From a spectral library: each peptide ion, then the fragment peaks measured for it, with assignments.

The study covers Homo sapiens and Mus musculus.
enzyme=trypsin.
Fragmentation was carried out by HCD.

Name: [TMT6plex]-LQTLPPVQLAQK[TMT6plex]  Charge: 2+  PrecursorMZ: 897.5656
[136.076, 47];
[178.302, 85];
[230.169, 683] (cleaved tag);
[262.972, 45];
[315.259, 143] (a1);
[343.254, 334] (b1);
[362.693, 120];
[376.274, 221] (y1);
[419.237, 74];
[422.238, 137] (internal PPVQ);
[447.313, 74];
[468.771, 58];
[471.311, 329] (b2);
[487.386, 47];
[504.333, 148] (y2);
[528.335, 130];
[533.301, 52];
[535.327, 94];
[544.364, 136] (a3);
[554.349, 101] (b3-H2O);
[555.345, 208] (y8 2+);
[572.360, 682] (b3);
[575.368, 192] (y3);
[606.363, 66];
[641.411, 92];
[657.445, 279] (a4);
[667.433, 163] (b4-H2O);
[685.442, 554] (b4);
[688.457, 99] (y4);
[724.382, 104];
[816.499, 73];
[837.456, 68];
[888.563, 77] (prec-H2O 2+);
[952.553, 93];
[1012.636, 152] (y7);
[1109.683, 1000] (y8);
[1222.753, 81] (y9);
[1323.814, 70] (y10);
[1436.889, 64];
[1637.945, 62]
Assignment confidence: confident